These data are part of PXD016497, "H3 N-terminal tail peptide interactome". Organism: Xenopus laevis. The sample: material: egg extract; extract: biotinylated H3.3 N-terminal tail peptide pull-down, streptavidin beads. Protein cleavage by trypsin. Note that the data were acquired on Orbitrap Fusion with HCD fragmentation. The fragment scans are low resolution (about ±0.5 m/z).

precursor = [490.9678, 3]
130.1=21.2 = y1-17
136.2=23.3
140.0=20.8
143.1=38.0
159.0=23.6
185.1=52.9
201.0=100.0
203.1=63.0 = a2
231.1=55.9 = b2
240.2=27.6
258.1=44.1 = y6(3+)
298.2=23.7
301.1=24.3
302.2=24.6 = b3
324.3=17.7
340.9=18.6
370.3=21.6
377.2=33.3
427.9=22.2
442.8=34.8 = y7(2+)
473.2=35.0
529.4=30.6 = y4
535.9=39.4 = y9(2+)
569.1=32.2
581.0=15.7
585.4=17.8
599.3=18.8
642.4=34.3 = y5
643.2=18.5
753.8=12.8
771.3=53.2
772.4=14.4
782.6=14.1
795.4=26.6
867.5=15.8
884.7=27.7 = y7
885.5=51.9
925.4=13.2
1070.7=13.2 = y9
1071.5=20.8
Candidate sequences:
1. TEAVSVLELLLRK (99%)
Molecular formula: C66H119N17O20; Calculated mass: 1469.8817 Da; Mass error: -0.1 ppm; Explained intensity: 32%; Bond coverage: 7 of 12; Organism: Xenopus laevis; Precursor neutral mass: 1469.882 Da